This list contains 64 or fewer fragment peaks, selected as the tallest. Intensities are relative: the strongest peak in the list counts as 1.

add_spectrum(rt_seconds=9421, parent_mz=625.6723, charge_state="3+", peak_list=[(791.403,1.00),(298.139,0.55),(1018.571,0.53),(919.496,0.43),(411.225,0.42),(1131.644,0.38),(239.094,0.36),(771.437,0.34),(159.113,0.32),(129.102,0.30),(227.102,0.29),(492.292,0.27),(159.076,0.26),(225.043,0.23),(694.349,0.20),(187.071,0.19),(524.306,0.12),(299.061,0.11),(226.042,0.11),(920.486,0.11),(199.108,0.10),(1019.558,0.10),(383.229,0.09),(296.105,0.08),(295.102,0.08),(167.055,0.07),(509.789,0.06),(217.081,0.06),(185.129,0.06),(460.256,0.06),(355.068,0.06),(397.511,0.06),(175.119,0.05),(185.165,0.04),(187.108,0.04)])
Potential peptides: {"DAFPEAIIVKPSDIFGR": "99%"}
Calculated mass: 1873.9938 Da
Precursor error: +0.7 ppm
Explained intensity: 71%
Protein match: NADH dehydrogenase [ubiquinone] 1 alpha subcomplex subunit 9, mitochondrial (NDUFA9, Q16795)
Position in protein: 193-209
Order taken from the database: D1-A2, P4-I7, S12-D13, I14-G16
Matched peaks:
791.40 y7
298.14 internal PEA
1018.57 y9
919.50 y8
411.23 internal PEAI
1131.64 y10
771.44 y14++
227.10 internal PE
492.29 y4
159.08 a2
694.35 y6
187.07 b2
524.31 internal PEAII
199.11 internal PE-CO
509.79 y9++
185.13 internal AI
460.26 y8++
175.12 y1

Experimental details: This one is from Homo sapiens. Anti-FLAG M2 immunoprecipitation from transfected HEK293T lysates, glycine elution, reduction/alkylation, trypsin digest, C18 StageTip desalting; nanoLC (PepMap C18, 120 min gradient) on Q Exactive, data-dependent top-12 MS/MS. Recorded for this sample: strain: HEK293T; material: cells (anti-FLAG immunoprecipitate); treatment: empty vector control; time: 48 h after transfection; extract: glycine eluate, trypsin digest. The proteins underwent trypsin digestion. Mass spectrometer: Q Exactive. Fragmentation method: HCD.